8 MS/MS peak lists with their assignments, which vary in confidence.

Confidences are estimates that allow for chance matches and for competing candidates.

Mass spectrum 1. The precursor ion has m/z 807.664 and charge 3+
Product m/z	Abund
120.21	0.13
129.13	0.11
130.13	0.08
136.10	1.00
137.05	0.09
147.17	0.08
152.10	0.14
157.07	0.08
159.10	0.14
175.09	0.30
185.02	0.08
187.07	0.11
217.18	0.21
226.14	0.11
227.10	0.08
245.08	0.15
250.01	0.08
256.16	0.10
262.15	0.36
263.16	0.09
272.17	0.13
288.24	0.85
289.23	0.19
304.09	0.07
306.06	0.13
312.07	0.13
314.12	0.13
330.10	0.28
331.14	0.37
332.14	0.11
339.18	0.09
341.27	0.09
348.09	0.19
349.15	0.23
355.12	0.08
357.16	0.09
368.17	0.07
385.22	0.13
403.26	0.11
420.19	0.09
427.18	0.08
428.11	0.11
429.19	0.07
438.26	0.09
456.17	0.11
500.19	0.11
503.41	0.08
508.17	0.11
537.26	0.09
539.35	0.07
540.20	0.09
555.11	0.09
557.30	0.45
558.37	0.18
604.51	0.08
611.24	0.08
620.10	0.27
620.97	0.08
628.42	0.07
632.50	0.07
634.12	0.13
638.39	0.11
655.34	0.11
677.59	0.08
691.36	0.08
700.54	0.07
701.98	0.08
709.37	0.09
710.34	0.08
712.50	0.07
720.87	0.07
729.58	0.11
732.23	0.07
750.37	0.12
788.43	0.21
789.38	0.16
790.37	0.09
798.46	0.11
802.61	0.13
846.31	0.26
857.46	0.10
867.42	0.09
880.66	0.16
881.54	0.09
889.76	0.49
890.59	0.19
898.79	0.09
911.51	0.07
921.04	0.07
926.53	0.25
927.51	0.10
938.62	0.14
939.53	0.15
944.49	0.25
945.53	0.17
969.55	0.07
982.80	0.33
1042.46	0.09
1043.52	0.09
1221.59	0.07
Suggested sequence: FNSVSS(+79.97)YSDS(+79.97)RKSSGDGPDLR
Chance of being right: 10%
Other possibilities: FNSVSSYS(+79.97)DS(+79.97)RKSSGDGPDLR, probability 10%; FNSVS(+79.97)SYSDS(+79.97)RKSSGDGPDLR, probability 10%; FNSVSSYS(+79.97)DSRKSS(+79.97)GDGPDLR, probability 10%; another sequence or form, probability 60%
The doubt is over which residue is modified.
Measured neutral mass: 2419.970 Da
Fragment assignments (top candidate):
m/z 136.10: imm. Y
m/z 157.07: y(1)-H2O
m/z 175.09: y(1)
m/z 245.08: b(2)-NH3
m/z 262.15: b(2)
m/z 288.24: y(2)
m/z 331.14: b(3)-H2O
m/z 349.15: b(3)
m/z 385.22: y(3)-H2O
m/z 403.26: y(3)
m/z 420.19: a(4)
m/z 500.19: y(4)
m/z 539.35: y(5)-H2O
m/z 557.30: y(5)
m/z 558.37: y(5) isotope
m/z 655.34: y(6)-NH3
m/z 720.87: y(19)+++

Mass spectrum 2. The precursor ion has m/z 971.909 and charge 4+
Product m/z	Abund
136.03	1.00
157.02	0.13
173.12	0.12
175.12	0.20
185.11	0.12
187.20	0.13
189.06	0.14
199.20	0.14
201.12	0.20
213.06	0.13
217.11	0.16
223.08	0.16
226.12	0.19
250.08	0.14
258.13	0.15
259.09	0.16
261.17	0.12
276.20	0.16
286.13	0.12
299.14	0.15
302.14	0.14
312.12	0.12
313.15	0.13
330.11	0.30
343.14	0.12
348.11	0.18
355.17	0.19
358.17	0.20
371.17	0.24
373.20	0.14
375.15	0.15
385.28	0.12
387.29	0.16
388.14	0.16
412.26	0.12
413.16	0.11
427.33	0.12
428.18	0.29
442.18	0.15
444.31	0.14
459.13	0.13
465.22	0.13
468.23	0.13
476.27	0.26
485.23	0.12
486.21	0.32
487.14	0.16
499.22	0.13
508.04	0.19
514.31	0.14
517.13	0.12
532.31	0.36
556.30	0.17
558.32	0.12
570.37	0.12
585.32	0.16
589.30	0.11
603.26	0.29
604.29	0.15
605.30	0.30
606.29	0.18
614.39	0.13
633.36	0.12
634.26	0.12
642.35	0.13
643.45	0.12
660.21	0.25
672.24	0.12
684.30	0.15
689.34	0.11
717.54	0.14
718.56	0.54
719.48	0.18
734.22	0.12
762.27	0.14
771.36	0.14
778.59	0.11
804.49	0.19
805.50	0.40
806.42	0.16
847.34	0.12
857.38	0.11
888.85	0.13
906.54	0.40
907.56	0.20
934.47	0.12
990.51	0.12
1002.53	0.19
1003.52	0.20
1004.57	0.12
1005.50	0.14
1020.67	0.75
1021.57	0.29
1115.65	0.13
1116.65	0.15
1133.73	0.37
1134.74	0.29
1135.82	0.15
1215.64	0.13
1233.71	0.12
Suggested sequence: unassigned
Measured neutral mass: 3883.607 Da

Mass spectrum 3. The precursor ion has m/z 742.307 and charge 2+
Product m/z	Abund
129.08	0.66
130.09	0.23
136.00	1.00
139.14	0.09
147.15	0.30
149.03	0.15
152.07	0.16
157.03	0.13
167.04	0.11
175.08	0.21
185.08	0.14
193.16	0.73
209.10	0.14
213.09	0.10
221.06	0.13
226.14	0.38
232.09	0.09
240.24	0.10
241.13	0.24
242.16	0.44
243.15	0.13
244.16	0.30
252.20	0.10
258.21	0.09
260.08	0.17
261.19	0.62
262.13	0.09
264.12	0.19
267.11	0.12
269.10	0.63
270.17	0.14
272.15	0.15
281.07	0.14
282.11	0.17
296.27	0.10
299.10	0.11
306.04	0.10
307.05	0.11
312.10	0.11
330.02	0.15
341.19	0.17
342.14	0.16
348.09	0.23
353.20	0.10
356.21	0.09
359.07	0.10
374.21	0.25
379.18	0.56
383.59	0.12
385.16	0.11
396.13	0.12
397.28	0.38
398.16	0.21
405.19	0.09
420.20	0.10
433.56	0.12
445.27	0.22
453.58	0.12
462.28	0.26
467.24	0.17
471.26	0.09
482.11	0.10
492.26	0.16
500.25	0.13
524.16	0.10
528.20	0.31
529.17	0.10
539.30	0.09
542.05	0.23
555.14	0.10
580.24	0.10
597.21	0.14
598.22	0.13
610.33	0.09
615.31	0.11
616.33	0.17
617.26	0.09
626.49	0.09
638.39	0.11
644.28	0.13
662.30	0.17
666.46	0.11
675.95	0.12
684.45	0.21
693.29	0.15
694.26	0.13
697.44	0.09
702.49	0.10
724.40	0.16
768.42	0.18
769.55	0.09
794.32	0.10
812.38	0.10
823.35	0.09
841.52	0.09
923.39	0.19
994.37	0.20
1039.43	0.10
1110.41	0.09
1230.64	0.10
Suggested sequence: HMQMSS(+79.97)QEALNK
Chance of being right: 65%
Other possibilities: HMQMS(+79.97)SQEALNK, probability 35%
The doubt is over which residue is modified.
Taxon: Mus musculus
Measured neutral mass: 1482.599 Da
Fragment assignments (top candidate):
m/z 129.08: y(1)-H2O
m/z 147.15: y(1)
m/z 241.13: a(2)
m/z 244.16: y(2)-NH3
m/z 261.19: y(2)
m/z 269.10: b(2)
m/z 356.21: y(3)-H2O
m/z 374.21: y(3)
m/z 379.18: b(3)-H2O
m/z 397.28: b(3)
m/z 445.27: y(4)
m/z 500.25: a(4)
m/z 528.20: b(4)
m/z 529.17: b(4) isotope
m/z 597.21: b(5)-H2O
m/z 615.31: b(5)
m/z 693.29: p-H3PO4++
m/z 702.49: y(6)
m/z 812.38: b(7)-H3PO4
m/z 1039.43: b(8)
m/z 1110.41: b(9)

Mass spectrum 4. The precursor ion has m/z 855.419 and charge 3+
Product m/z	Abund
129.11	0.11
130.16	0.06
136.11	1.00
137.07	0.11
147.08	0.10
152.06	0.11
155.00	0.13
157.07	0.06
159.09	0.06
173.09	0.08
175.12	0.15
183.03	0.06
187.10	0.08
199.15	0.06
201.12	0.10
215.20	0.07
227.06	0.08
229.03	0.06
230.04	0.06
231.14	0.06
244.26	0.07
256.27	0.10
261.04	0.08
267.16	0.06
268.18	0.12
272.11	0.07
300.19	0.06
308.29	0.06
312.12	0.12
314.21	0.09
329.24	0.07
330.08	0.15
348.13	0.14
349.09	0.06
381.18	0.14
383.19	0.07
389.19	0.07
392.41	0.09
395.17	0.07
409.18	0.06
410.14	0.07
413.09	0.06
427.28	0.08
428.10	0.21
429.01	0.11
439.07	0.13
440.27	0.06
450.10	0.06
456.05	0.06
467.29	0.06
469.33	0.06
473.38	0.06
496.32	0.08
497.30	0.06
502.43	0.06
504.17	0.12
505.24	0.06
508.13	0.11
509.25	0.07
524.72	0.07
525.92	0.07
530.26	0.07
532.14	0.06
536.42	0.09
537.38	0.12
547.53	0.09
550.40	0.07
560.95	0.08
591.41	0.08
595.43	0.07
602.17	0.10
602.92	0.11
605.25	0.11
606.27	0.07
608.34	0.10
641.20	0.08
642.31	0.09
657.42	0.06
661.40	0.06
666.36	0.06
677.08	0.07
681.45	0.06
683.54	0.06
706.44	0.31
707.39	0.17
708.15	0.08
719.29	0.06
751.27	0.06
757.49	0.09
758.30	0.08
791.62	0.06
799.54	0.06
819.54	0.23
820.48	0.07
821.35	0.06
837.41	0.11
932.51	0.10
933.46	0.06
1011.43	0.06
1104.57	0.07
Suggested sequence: unidentified
Measured neutral mass: 2563.235 Da

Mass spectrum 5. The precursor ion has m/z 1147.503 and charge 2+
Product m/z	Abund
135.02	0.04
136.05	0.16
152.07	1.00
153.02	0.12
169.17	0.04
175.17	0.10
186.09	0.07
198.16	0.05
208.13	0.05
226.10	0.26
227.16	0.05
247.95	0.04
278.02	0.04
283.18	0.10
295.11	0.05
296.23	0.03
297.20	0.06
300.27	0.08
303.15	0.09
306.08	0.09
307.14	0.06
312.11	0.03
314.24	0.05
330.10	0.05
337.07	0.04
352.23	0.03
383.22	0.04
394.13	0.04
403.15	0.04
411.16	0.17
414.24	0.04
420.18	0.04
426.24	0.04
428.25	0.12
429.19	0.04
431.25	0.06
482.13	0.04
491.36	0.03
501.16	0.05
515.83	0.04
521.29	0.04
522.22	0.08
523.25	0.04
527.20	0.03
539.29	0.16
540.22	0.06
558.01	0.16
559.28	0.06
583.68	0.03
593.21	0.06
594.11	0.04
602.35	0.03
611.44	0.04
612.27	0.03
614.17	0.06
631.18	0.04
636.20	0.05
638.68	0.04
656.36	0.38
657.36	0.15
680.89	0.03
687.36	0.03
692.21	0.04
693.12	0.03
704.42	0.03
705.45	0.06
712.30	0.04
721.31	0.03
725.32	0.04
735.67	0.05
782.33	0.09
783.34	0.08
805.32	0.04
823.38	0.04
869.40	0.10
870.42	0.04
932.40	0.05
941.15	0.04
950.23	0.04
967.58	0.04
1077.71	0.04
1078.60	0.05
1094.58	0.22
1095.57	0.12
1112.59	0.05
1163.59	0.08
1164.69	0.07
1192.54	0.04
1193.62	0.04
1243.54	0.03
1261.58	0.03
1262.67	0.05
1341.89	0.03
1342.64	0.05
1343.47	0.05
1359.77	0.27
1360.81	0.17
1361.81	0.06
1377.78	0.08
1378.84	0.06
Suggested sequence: LSPQGQQPVS(+79.97)PQSGS(+79.97)PQQQR
Chance of being right: 98%
Other possibilities: none
Elemental formula: C88H146N30O38P2
Backbone bonds with an ion: 11 of 19
Taxon: Mus musculus
Measured neutral mass: 2292.991 Da
Fragment assignments:
m/z 175.17: y(1)
m/z 303.15: y(2)
m/z 414.24: y(3)-NH3
m/z 426.24: b(4)
m/z 431.25: y(3)
m/z 559.28: y(4)
m/z 593.21: b(6)-H2O
m/z 611.44: b(6)
m/z 656.36: y(5)
m/z 657.36: y(5) isotope
m/z 725.32: y(6)-H3PO4
m/z 782.33: y(7)-H3PO4
m/z 805.32: y(6)-H2O
m/z 823.38: y(6)
m/z 869.40: y(8)-H3PO4
m/z 870.42: y(8)-H3PO4 isotope
m/z 967.58: y(8)
m/z 1094.58: y(10)-H3PO4
m/z 1192.54: y(10)
m/z 1193.62: y(10) isotope
m/z 1261.58: y(11)-H3PO4
m/z 1359.77: y(11)
m/z 1360.81: y(11) isotope

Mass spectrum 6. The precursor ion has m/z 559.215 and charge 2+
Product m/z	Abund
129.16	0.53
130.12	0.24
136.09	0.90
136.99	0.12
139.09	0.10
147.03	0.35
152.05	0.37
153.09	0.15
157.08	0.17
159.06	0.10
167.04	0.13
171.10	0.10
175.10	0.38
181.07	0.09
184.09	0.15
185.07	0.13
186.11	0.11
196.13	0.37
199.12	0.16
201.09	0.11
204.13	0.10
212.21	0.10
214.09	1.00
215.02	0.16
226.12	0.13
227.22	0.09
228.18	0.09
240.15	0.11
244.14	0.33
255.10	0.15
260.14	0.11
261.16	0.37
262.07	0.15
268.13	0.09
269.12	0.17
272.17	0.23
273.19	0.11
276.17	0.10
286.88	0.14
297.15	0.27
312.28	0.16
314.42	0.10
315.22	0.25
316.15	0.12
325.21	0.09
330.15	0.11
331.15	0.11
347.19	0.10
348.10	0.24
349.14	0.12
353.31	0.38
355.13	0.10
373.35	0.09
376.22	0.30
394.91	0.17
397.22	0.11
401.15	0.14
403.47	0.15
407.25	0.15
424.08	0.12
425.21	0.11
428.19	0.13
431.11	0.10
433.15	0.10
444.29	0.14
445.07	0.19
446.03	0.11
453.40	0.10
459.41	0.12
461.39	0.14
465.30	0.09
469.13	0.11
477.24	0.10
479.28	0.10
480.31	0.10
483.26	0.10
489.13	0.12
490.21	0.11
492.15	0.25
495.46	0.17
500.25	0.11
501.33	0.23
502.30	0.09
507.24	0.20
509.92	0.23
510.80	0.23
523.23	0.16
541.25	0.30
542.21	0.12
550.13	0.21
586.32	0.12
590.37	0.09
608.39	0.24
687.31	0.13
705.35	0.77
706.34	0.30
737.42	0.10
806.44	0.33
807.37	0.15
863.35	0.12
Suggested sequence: no peptide assigned
Measured neutral mass: 1116.415 Da

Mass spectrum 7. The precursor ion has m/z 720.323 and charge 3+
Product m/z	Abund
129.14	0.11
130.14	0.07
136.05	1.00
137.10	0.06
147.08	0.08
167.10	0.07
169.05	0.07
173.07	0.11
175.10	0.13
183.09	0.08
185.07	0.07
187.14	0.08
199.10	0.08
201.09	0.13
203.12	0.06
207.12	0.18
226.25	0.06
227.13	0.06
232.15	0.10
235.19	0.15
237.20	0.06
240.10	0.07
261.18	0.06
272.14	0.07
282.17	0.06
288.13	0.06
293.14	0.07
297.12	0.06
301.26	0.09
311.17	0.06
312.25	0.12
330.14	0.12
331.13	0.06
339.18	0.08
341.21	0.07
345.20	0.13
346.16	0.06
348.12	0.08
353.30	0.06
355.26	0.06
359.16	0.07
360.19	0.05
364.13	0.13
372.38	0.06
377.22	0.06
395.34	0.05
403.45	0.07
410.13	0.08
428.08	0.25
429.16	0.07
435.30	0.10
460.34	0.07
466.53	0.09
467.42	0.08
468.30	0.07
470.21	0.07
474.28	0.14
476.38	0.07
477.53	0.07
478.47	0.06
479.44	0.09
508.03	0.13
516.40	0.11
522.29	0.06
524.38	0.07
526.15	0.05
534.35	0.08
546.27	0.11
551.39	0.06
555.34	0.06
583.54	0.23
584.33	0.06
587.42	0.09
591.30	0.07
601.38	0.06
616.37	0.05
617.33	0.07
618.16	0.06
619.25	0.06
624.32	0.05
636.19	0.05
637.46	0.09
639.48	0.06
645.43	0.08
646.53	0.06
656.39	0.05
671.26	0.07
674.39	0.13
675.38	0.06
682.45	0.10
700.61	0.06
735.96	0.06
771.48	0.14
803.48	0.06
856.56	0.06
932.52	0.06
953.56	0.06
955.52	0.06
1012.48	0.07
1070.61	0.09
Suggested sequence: AYEAVSIEQDDS(+79.97)PSLELGR
Chance of being right: 98%
Other possibilities: none
Elemental formula: C88H140N23O38P
Backbone bonds with an ion: 11 of 18
Taxon: Mus musculus
Measured neutral mass: 2157.947 Da
Fragment assignments:
m/z 136.05: imm. Y
m/z 175.10: y(1)
m/z 207.12: a(2)
m/z 232.15: y(2)
m/z 235.19: b(2)
m/z 345.20: y(3)
m/z 364.13: b(3)
m/z 435.30: b(4)
m/z 474.28: y(4)
m/z 534.35: b(5)
m/z 587.42: y(5)
m/z 656.39: y(6)-H2O
m/z 674.39: y(6)
m/z 675.38: y(6) isotope
m/z 771.48: y(7)
m/z 1070.61: y(10)-H3PO4

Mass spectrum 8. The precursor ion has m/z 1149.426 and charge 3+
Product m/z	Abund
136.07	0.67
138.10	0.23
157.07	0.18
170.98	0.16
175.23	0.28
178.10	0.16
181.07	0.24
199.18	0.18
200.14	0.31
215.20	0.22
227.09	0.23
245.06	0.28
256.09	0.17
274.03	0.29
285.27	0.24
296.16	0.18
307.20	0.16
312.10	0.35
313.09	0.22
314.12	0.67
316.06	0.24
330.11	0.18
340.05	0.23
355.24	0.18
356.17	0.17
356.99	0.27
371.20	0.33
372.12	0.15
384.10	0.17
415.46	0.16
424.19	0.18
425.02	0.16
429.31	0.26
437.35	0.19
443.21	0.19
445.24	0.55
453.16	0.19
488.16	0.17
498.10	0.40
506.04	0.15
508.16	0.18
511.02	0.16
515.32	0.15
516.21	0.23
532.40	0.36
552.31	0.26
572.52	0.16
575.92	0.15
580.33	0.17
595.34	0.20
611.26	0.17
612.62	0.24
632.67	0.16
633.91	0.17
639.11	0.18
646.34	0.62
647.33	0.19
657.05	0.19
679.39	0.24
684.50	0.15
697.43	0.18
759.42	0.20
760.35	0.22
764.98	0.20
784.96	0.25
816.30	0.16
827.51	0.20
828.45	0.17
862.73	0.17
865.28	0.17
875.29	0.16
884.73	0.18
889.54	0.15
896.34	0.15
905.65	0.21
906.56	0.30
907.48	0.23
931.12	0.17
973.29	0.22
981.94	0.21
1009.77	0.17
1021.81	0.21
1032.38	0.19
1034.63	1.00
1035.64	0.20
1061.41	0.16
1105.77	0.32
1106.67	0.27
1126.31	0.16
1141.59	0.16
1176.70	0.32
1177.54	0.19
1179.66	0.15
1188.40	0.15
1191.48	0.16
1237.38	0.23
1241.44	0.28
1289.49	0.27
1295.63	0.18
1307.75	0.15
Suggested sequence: no reliable match
Measured neutral mass: 3445.256 Da

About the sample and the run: Organism of origin: Mus musculus. The mass spectrometer was Orbitrap Fusion Lumos. Expect fragment mass errors of up to 0.5 m/z.